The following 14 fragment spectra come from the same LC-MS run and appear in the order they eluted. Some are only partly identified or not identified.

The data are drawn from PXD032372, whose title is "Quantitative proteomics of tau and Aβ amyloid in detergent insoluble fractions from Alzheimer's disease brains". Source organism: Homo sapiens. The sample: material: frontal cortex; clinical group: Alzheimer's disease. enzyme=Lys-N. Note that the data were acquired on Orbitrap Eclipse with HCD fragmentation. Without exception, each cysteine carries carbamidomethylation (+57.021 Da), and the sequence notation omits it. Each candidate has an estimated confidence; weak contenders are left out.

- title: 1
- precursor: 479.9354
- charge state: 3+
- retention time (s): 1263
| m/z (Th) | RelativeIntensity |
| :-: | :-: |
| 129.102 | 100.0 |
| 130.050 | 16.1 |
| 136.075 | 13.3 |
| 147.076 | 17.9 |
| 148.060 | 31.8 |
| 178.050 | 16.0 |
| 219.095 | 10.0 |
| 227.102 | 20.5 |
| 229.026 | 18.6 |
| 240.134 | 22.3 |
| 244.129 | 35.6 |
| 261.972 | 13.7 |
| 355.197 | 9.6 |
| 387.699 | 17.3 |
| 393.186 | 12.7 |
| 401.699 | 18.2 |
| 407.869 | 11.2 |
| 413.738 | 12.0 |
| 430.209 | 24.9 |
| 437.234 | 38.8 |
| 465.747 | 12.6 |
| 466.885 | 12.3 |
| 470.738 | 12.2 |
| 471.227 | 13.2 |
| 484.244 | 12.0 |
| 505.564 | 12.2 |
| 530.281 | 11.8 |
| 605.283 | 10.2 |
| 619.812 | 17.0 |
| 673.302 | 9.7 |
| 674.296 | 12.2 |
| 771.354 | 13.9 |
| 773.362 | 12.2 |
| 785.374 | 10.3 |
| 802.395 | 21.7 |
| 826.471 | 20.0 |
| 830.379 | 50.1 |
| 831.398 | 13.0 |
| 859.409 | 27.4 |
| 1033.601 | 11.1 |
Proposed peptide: KEPEKPAKPLTAE - 0.99
Bonds covered: 7 of 12
Taxon: Homo sapiens
Precursor neutral mass: 1436.784 Da
Stretches of unproven order: E2-P3, P6-K8, P9-T11
Annotation:
* 130.050 = y1-H2O
* 148.060 = y1
* 219.095 = y2
* 240.134 = b2-H2O
* 355.197 = b3
* 413.738 = y8++
* 437.234 = y12+++
* 484.244 = b4
* 530.281 = y5
* 826.471 = y8

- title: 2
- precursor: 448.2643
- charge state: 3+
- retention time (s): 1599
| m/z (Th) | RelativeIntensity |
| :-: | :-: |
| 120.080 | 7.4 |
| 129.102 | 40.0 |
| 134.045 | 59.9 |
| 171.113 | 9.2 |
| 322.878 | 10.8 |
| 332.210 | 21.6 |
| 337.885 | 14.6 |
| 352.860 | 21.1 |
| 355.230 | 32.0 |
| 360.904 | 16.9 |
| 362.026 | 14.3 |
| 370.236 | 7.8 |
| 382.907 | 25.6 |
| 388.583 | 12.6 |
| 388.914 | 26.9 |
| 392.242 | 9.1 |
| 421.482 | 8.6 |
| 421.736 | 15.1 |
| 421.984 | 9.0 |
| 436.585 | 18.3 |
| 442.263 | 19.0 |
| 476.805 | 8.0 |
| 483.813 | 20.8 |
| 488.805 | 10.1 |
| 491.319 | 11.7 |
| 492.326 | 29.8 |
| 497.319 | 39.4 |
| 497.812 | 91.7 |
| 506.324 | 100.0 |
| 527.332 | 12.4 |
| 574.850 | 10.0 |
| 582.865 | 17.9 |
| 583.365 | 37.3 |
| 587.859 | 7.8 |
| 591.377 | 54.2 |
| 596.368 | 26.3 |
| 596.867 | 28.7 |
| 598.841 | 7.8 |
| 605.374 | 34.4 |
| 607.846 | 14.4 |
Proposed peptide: KLRVLARSSPTD - 0.90
Bonds covered: 3 of 11
Precursor neutral mass: 1341.771 Da
Stretches of unproven order: L2-S9, P10-T11
Annotation:
* 134.045 = y1
* 442.263 = precursor-H2O+++
* 497.319 = b9-H2O++
* 497.812 = b9-NH3++
* 506.324 = b9++
* 596.368 = b11-H2O++
* 596.867 = b11-NH3++
* 598.841 = y11-H2O++
* 605.374 = b11++
* 607.846 = y11++

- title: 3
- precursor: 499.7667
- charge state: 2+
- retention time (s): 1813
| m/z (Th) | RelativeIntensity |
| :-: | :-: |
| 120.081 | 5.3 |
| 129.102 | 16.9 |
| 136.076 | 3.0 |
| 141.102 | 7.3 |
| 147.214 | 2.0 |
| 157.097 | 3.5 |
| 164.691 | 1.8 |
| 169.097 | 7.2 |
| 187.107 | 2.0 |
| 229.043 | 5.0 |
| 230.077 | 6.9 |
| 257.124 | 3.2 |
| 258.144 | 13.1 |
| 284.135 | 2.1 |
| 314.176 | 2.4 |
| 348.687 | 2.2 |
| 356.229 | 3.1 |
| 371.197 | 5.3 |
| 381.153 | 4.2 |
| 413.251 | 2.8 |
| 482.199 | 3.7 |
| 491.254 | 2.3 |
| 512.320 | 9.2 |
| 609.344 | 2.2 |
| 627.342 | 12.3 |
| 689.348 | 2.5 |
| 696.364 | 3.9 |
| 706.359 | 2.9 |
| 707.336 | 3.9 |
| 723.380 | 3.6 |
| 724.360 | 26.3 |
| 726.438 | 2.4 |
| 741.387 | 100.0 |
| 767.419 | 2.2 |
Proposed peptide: KNIGVDNPAA - 0.99
Bonds covered: 5 of 9
Taxon: Homo sapiens
Precursor neutral mass: 997.519 Da
Stretches of unproven order: K1-I3, P8-A10
Annotation:
* 129.102 = int GV-CO
* 141.102 = int PA-CO
* 157.097 = int GV
* 169.097 = int PA
* 230.077 = int DN
* 258.144 = y3
* 314.176 = b6++
* 356.229 = b3
* 371.197 = b7++
* 413.251 = b4
* 491.254 = precursor-NH3++
* 512.320 = b5
* 627.342 = b6
* 723.380 = b7-H2O
* 724.360 = b7-NH3
* 741.387 = b7

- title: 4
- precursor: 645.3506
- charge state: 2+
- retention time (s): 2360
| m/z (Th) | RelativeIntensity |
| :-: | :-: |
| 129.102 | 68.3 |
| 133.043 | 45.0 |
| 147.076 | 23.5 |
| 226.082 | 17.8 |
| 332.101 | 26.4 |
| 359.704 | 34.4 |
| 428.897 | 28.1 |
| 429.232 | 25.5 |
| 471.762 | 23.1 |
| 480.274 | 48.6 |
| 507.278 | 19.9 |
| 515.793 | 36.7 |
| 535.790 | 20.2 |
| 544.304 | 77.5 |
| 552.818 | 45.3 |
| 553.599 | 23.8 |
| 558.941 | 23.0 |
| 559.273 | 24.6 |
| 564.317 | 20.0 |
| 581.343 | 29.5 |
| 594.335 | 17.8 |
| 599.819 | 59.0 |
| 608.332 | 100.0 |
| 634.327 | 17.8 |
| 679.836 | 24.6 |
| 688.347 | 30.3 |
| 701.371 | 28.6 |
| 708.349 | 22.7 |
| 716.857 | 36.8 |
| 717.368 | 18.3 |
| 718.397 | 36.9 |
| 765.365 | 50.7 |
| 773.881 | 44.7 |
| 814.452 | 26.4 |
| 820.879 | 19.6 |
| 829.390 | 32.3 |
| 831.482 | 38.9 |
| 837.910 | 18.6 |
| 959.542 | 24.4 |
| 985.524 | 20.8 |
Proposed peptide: KLEADSLEVKAS - 0.60
Precursor neutral mass: 1288.687 Da
Annotation:
* 985.524 = b9

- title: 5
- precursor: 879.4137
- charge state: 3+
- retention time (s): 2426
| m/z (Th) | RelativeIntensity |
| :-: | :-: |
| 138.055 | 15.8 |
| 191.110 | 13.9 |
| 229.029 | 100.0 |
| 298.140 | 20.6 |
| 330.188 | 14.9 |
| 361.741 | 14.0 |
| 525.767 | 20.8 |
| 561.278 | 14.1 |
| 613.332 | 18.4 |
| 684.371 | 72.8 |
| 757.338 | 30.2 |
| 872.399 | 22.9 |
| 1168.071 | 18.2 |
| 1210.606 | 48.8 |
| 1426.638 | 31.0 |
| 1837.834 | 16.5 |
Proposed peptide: KAAEAAAAPAESAAPAAGEEPSKEEGEP - 0.60
Precursor neutral mass: 2635.219 Da
Annotation:
* 298.140 = int PAE
* 525.767 = b12-H2O++
* 561.278 = b13-H2O++
* 613.332 = b7
* 684.371 = b8
* 757.338 = y7-H2O
* 872.399 = y8
* 1168.071 = b25++
* 1210.606 = b14
* 1426.638 = y14
* 1837.834 = y19-H2O

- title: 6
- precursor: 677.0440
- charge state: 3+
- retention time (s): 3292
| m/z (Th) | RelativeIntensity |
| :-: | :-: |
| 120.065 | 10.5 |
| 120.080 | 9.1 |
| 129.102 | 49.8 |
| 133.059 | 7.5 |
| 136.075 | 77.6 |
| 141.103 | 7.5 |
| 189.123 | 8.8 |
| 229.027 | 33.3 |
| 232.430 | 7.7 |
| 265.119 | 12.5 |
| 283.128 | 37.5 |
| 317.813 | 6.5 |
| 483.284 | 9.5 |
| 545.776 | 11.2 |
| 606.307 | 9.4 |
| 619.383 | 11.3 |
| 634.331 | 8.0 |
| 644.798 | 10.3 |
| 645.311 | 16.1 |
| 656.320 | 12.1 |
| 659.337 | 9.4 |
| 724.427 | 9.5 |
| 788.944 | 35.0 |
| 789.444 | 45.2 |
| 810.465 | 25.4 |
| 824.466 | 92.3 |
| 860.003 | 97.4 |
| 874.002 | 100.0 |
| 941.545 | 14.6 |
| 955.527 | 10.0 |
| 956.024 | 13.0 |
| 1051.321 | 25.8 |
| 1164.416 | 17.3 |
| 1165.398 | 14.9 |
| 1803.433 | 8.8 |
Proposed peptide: KRNELVIRVQPNEAVYT - 0.90
Bonds covered: 5 of 16
Taxon: Homo sapiens
Precursor neutral mass: 2028.110 Da
Stretches of unproven order: K1-N12
Annotation:
* 120.065 = y1
* 136.075 = imm Y
* 265.119 = y2-H2O
* 283.128 = y2
* 724.427 = b12++
* 788.944 = b13++
* 789.444 = b13++ 13C
* 824.466 = b14++
* 874.002 = b15++
* 955.527 = b16++
* 956.024 = b16++ 13C

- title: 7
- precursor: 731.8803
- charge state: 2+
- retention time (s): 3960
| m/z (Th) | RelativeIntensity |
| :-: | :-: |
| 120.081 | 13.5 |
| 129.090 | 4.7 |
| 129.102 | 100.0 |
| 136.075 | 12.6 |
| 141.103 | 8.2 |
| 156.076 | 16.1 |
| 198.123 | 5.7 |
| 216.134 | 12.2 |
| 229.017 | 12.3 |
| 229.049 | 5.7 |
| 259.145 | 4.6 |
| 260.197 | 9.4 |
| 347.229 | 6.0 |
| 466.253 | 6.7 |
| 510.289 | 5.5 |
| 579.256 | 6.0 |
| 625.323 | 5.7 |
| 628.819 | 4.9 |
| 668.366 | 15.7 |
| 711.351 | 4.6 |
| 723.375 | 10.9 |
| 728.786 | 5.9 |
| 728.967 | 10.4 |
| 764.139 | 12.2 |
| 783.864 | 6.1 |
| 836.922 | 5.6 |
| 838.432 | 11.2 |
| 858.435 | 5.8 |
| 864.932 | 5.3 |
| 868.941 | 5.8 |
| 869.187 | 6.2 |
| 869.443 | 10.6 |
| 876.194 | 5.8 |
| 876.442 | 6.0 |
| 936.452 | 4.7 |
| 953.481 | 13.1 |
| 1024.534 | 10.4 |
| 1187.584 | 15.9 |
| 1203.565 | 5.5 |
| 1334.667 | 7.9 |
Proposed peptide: KFYSVNVDYSKL - 0.99
Bonds covered: 8 of 11
Taxon: Homo sapiens
Precursor neutral mass: 1461.746 Da
Stretches of unproven order: S4-V5, N6-V7, K11-L12
Annotation:
* 120.081 = imm F
* 136.075 = imm Y
* 259.145 = b2-NH3
* 260.197 = y2
* 347.229 = y3
* 510.289 = y4
* 625.323 = b5
* 723.375 = precursor-NH3++
* 838.432 = b7
* 936.452 = b8-NH3
* 953.481 = b8
* 1024.534 = y9
* 1187.584 = y10
* 1203.565 = b10
* 1334.667 = y11

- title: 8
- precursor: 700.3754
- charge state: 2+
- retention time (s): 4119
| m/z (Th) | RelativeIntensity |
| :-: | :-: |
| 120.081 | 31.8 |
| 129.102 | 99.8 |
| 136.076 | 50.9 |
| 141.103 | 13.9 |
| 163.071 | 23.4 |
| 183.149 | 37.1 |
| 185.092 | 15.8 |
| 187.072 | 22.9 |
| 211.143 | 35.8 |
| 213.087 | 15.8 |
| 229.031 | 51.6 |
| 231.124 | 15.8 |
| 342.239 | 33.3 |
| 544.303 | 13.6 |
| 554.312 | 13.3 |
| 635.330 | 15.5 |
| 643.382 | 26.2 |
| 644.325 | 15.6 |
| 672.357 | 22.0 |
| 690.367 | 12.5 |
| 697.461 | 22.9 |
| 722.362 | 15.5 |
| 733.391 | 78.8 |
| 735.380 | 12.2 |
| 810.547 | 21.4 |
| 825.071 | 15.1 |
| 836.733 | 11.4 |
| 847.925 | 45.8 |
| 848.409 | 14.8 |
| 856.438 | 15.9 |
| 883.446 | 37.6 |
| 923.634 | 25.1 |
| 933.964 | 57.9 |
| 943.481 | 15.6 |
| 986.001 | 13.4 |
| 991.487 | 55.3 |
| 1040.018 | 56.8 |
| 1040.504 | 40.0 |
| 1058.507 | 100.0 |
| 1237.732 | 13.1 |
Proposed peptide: KSGSLAVDNADPIL - 0.90
Bonds covered: 4 of 13
Taxon: Homo sapiens
Precursor neutral mass: 1398.736 Da
Stretches of unproven order: K1-A6, D8-A10, P12-L14
Annotation:
* 342.239 = y3
* 544.303 = b6
* 643.382 = b7
* 856.438 = y8
* 943.481 = b10
* 1040.504 = b11-H2O
* 1058.507 = b11

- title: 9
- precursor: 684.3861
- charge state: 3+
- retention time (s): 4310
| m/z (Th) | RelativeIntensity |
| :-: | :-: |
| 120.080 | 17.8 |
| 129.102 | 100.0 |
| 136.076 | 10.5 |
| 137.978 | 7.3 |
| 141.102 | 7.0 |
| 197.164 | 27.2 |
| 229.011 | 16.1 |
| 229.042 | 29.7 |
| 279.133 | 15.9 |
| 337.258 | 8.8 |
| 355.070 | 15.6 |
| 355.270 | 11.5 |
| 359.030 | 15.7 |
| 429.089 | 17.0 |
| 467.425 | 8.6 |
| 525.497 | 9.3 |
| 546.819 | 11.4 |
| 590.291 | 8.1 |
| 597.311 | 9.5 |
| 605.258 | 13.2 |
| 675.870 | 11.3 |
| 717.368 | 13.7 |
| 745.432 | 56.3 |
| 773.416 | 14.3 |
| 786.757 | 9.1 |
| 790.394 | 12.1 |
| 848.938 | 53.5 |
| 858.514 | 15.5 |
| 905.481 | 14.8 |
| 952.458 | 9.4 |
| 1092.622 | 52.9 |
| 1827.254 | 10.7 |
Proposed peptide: KILPSYQEPHLPRQVFV - 0.90
Bonds covered: 5 of 16
Taxon: Homo sapiens
Precursor neutral mass: 2050.136 Da
Stretches of unproven order: K1-I2, P4-E8, P9-H10, P12-V17
Annotation:
* 120.080 = imm F
* 136.076 = imm Y
* 337.258 = b3-H2O
* 355.270 = b3
* 546.819 = y9++
* 597.311 = b10++
* 745.432 = y6
* 848.938 = y14++
* 858.514 = y7
* 905.481 = y15++
* 1092.622 = y9

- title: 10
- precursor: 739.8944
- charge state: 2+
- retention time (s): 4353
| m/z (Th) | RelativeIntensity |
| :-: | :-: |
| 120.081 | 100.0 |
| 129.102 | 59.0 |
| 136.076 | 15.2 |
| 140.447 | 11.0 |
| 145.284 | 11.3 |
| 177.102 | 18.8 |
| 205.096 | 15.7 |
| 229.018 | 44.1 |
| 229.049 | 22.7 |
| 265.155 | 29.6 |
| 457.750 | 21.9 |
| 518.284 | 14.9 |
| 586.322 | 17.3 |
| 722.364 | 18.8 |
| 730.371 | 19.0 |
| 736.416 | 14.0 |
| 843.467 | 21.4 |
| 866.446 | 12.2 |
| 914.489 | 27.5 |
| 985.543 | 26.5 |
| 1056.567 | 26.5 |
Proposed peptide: KTVEGAGSIAAATGFV - 0.90
Bonds covered: 7 of 15
Taxon: Homo sapiens
Precursor neutral mass: 1477.774 Da
Stretches of unproven order: K1-A6, G7-S8, T13-G14, F15-V16
Annotation:
* 120.081 = imm F
* 177.102 = int GF-CO
* 205.096 = int GF
* 265.155 = y2
* 457.750 = b10++
* 586.322 = b6
* 730.371 = b8
* 843.467 = b9
* 914.489 = b10
* 985.543 = b11
* 1056.567 = b12

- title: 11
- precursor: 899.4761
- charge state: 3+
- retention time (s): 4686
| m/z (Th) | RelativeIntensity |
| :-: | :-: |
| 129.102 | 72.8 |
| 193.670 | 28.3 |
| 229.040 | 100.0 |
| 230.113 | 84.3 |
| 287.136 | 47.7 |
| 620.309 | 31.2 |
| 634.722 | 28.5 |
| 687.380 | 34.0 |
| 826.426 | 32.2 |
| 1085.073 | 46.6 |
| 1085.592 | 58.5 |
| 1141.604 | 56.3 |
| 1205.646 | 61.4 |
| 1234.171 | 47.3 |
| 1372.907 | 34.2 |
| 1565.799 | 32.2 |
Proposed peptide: KIFDAAKAPIQWEERNVTAIQGPGG - 0.60
Precursor neutral mass: 2695.406 Da
Annotation:
* 230.113 = y3
* 287.136 = y4
* 1085.073 = b19++
* 1141.604 = b20++
* 1205.646 = b21++
* 1234.171 = b22++

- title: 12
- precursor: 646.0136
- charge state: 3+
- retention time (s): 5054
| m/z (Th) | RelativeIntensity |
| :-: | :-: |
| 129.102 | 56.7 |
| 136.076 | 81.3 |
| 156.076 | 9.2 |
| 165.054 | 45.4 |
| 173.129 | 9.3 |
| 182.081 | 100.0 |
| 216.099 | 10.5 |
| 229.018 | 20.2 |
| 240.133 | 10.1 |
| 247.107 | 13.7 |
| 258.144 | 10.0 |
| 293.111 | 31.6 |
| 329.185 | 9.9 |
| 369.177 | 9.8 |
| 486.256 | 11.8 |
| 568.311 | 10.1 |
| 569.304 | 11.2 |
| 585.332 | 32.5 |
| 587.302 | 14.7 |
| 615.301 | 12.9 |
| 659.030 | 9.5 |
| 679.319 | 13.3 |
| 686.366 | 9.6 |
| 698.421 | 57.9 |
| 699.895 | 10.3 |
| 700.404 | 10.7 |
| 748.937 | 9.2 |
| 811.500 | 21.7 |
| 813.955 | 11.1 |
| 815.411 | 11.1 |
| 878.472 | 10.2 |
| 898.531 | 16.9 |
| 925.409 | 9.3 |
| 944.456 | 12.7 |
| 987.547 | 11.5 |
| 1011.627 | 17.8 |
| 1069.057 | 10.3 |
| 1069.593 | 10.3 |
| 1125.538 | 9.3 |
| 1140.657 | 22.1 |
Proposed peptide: KLQSQLLSIEKEVEEY - 0.60 or KLQSQLLSLEKEVEEY - 0.40
These differ only by I and L, which have the same mass.
Precursor neutral mass: 1935.019 Da
Annotation, taking the likeliest candidate:
* 136.076 = imm Y
* 182.081 = y1
* 216.099 = int QS
* 240.133 = int EK-H2O
* 258.144 = int EK
* 293.111 = y2-H2O
* 486.256 = int EKEV
* 568.311 = b5-NH3
* 585.332 = b5
* 698.421 = b6
* 748.937 = b13++
* 811.500 = b7
* 898.531 = b8
* 925.409 = y7
* 1011.627 = b9
* 1125.538 = y9
* 1140.657 = b10

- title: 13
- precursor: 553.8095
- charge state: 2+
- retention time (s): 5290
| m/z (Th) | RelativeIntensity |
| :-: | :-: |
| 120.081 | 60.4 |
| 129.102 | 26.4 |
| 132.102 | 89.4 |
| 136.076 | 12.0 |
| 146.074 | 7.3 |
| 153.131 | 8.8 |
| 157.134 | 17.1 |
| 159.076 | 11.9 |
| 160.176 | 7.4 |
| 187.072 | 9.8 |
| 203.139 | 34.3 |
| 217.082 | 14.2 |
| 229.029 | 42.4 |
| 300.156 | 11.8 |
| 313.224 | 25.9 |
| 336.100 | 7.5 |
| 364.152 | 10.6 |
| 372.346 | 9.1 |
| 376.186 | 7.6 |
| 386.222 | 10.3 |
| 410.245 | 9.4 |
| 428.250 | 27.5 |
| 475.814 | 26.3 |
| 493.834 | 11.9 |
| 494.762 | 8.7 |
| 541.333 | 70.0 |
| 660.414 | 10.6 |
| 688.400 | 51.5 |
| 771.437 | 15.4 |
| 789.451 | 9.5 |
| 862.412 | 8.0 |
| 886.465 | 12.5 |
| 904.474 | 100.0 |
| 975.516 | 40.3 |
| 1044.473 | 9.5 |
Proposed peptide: KAIDLFTDAI - 0.99
Bonds covered: 7 of 9
Precursor neutral mass: 1105.604 Da
Stretches of unproven order: K1-I3
Annotation:
* 120.081 = imm F
* 132.102 = y1
* 159.076 = int DA-CO
* 187.072 = int DA
* 203.139 = y2
* 217.082 = int TD
* 300.156 = y3-H2O
* 313.224 = b3
* 364.152 = int FTD
* 376.186 = int DLF
* 386.222 = b7-H2O++
* 410.245 = b4-H2O
* 428.250 = b4
* 541.333 = b5
* 688.400 = b6
* 771.437 = b7-H2O
* 789.451 = b7
* 886.465 = b8-H2O
* 904.474 = b8
* 975.516 = b9

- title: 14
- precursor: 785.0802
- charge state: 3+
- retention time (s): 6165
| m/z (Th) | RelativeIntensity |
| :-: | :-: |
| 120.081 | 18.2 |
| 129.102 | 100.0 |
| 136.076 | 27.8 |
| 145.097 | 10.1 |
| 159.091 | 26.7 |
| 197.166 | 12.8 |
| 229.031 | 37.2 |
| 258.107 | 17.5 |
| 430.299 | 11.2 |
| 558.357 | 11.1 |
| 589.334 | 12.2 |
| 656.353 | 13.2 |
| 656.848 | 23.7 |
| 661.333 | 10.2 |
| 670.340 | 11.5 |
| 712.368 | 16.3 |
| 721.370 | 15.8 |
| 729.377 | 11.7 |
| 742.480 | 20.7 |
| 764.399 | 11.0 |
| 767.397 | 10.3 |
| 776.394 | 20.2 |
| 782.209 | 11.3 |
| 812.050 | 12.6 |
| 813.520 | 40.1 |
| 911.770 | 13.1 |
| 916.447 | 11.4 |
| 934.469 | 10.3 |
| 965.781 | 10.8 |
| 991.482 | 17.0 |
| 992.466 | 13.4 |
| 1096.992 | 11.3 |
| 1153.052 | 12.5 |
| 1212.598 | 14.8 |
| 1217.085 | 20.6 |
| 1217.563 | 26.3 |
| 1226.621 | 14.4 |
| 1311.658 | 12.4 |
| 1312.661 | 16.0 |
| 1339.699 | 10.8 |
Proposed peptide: KM(+15.99)TLVASEDYGDTLAAIQGLLK - 0.90
Bonds covered: 6 of 21
Taxon: Homo sapiens
Precursor neutral mass: 2352.219 Da
Stretches of unproven order: K1-V5, A6-D9, Y10-L14, A16-I17, G19-K22
Annotation:
* 129.102 = y1-H2O
* 136.076 = imm Y
* 430.299 = y4
* 558.357 = y5
* 589.334 = b5
* 742.480 = y7
* 813.520 = y8
* 991.482 = b9